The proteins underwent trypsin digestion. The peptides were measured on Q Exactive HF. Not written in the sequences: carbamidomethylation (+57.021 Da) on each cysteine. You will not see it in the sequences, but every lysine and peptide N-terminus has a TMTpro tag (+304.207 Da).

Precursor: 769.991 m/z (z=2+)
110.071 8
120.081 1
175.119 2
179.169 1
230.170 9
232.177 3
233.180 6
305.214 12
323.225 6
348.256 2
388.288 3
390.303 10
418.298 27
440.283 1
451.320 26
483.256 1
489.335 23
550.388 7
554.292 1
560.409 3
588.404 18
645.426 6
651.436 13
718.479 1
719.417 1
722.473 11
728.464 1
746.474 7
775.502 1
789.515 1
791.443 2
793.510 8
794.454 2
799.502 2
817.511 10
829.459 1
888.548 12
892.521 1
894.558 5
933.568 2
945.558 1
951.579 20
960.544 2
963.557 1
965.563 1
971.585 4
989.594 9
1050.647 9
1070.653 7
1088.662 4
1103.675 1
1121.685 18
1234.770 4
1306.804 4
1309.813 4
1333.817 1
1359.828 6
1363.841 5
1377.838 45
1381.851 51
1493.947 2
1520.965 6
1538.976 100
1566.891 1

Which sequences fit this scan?
  IAVGTAATVK (0.99)

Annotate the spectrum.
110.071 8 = ?
120.081 1 = ?
175.119 2 = ?
179.169 1 = ?
230.170 9 = ?
232.177 3 = ?
233.180 6 = ?
305.214 12 = intact tag
323.225 6 = ?
348.256 2 = ?
388.288 3 = ?
390.303 10 = a1
418.298 27 = b1
440.283 1 = ?
451.320 26 = y1
483.256 1 = ?
489.335 23 = b2
550.388 7 = y2
554.292 1 = ?
560.409 3 = a3
588.404 18 = b3
645.426 6 = b4
651.436 13 = y3
718.479 1 = a5
719.417 1 = ?
722.473 11 = y4
728.464 1 = b5-H2O
746.474 7 = b5
775.502 1 = y5-H2O
789.515 1 = a6
791.443 2 = ?
793.510 8 = y5
794.454 2 = ?
799.502 2 = b6-H2O
817.511 10 = b6
829.459 1 = ?
888.548 12 = b7
892.521 1 = ?
894.558 5 = y6
933.568 2 = y7-H2O
945.558 1 = ?
951.579 20 = y7
960.544 2 = ?
963.557 1 = ?
965.563 1 = ?
971.585 4 = b8-H2O
989.594 9 = b8
1050.647 9 = y8
1070.653 7 = b9-H2O
1088.662 4 = b9
1103.675 1 = y9-H2O
1121.685 18 = y9
1234.770 4 = ?
1306.804 4 = ?
1309.813 4 = ?
1333.817 1 = ?
1359.828 6 = ?
1363.841 5 = ?
1377.838 45 = ?
1381.851 51 = ?
1493.947 2 = ?
1520.965 6 = ?
1538.976 100 = precursor
1566.891 1 = ?

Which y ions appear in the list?
y1, y2, y3, y4, y5, y6, y7, y8 and y9.

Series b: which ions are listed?
b1, b2, b3, b4, b5, b6, b7, b8 and b9.